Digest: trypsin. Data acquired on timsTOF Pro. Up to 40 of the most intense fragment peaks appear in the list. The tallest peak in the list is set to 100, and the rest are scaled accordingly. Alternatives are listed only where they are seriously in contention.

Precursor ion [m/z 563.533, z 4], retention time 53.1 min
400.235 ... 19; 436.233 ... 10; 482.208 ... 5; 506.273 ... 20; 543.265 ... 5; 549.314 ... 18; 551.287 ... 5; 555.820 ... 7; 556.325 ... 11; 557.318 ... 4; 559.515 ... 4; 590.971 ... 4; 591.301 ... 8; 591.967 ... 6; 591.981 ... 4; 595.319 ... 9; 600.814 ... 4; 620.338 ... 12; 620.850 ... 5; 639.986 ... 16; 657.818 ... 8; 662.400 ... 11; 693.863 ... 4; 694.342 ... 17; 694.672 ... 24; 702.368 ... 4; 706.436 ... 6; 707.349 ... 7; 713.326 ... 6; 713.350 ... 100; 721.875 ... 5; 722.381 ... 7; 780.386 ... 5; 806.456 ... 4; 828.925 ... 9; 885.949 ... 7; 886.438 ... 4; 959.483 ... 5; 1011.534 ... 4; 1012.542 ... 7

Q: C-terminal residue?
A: It is arginine (R).

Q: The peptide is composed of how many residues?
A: Peptide length = 19 residues.

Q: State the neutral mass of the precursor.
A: Multiplying (m/z − 1.00728) by 4 gives a neutral mass of 2250.103 Da.

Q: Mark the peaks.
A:
m/z 436.23: y3
m/z 1011.53: y8
m/z 506.27: y8 2+
m/z 657.82: y11 2+
m/z 721.88: y12 2+
m/z 828.93: y14 2+
m/z 885.95: y15 2+
m/z 590.97: y15 3+
m/z 959.48: y16 2+
m/z 639.99: y16 3+
m/z 694.34: y17 3+
m/z 713.35: y18 3+
m/z 591.30: y10-H2O 2+
m/z 482.21: internal GYFN
m/z 694.67: y17 3+ iso1
m/z 722.38: y12 2+ iso1

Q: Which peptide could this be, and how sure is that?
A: IGYFNVDKDSTPEHLVFNR
How sure: confident